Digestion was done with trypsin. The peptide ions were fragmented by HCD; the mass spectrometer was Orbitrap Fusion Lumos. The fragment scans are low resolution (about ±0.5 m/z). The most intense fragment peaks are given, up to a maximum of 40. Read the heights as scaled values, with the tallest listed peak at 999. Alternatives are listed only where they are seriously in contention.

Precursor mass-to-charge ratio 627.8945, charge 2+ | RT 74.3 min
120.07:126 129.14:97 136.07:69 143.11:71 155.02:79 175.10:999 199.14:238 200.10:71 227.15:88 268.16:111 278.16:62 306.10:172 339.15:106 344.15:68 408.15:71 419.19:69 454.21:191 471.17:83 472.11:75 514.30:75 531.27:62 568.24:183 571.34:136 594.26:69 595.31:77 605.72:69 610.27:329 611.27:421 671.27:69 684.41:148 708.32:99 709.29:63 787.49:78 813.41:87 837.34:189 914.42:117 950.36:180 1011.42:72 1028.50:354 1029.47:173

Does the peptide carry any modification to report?
The answer is no.

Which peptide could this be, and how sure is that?
IINTEIGILLR 99%

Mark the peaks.
175.10 y1, 199.14 a2, 227.15 b2, 514.30 y4, 571.34 y5 or b5, 684.41 y6 or b6, 813.41 y7, 837.34 b8-NH3, 914.42 y8, 950.36 b9-NH3, 1011.42 y9-NH3, 1028.50 y9, 1029.47 y9 iso1

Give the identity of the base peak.
Peak m/z 175.10 -> y1: the last residue (R), charge 1+.